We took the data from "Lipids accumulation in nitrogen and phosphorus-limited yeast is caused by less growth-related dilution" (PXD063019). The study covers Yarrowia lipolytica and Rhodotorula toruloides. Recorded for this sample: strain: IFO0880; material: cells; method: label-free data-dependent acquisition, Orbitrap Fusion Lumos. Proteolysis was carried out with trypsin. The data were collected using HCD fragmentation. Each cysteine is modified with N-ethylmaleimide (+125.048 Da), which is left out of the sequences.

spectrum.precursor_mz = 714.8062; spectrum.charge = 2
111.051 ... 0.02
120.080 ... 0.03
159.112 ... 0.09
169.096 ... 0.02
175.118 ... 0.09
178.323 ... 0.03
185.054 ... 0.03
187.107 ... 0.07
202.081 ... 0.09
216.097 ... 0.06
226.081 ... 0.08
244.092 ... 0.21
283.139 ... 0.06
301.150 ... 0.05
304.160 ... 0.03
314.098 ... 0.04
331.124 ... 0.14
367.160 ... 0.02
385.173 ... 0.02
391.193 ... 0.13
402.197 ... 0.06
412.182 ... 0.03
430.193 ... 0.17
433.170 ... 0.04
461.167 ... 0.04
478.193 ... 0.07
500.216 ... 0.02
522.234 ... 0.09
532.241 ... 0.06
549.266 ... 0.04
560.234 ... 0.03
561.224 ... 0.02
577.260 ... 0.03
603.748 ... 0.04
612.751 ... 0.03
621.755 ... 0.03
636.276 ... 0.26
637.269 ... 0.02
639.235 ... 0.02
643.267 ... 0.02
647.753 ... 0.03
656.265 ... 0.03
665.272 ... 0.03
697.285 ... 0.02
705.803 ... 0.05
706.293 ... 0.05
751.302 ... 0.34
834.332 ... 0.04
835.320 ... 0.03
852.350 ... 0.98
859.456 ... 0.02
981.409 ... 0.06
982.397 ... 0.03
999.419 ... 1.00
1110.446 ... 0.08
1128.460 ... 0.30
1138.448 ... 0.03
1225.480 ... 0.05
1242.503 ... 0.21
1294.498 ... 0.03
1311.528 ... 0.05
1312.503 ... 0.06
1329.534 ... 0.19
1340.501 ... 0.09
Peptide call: VSNEFTDNMSER (prob. 0.99)
PTMs: none; Theoretical neutral mass: 1427.5987 Da; Explained intensity: 90%; Cleavages seen: 11 of 11; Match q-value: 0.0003; Precursor neutral mass: 1427.598 Da; Residues the ladder does not order: none
Matched peaks: y1 (175.118) | y2 (304.160) | y3 (391.193) | y4 (522.234) | y5 (636.276) | y6 (751.302) | y7 (852.350) | y8 (999.419) | y8(2+) (500.216) | y9 (1128.460) | y10 (1242.503) | y10(2+) (621.755) | y11 (1329.534) | y11(2+) (665.272) | b2 (187.107) | b3 (301.150) | b4 (430.193) | b5 (577.260) | y7-18 (834.332) | y7-17 (835.320) | y8-18 (981.409) | y8-17 (982.397) | y9-18 (1110.446) | y10-17 (1225.480) | y10-18(2+) (612.751) | y11-18 (1311.528) | y11-17 (1312.503) | y11-18(2+) (656.265) | b2-18 (169.096) | b3-18 (283.139) | b4-18 (412.182) | b5-17 (560.234) | a2 (159.112) | a4 (402.197) | a5 (549.266) | prec-18(2+) (705.803) | prec-17(2+) (706.293) | int(SN) (202.081) | int(NE-28) (216.097) | int(NE-18) (226.081) | int(NE) (244.092) | int(SNE) (331.124) | int(SNEF) (478.193) | imm F (120.080)